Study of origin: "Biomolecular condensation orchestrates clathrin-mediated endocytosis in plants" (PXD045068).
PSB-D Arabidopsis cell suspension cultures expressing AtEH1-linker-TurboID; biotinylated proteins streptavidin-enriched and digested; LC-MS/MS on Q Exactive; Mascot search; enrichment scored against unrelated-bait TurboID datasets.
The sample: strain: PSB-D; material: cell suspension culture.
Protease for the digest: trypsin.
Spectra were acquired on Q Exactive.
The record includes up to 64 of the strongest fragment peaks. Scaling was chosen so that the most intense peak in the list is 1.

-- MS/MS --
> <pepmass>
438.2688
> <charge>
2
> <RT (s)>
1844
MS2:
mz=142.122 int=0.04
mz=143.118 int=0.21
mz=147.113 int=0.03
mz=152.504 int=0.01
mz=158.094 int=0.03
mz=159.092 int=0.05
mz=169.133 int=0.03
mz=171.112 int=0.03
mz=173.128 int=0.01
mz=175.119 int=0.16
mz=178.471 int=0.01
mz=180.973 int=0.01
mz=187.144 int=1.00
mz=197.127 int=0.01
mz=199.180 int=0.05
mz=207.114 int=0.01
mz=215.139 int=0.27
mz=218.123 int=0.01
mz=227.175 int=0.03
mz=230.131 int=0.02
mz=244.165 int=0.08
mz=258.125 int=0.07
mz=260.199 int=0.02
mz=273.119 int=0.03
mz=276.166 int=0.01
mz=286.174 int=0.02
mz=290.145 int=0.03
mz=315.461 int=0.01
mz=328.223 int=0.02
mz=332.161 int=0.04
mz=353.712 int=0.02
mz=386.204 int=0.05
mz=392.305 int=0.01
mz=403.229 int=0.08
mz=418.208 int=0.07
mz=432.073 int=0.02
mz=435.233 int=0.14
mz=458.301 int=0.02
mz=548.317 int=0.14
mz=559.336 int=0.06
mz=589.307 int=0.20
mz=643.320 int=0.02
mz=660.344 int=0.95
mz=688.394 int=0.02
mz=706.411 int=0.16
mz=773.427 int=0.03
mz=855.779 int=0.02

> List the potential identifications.
TLILPYR - 90%

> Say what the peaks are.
[(187.144, "a2"), (215.139, "b2"), (175.119, "y1"), (548.317, "y4"), (435.233, "y3"), (418.208, "y3-NH3"), (199.180, "internal LI-CO"), (227.175, "internal LI"), (158.094, "y1-NH3"), (328.223, "b3"), (197.127, "b2-H2O")]

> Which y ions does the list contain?
y1, y3 and y4.

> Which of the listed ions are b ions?
b2 and b3.

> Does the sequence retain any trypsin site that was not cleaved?
None.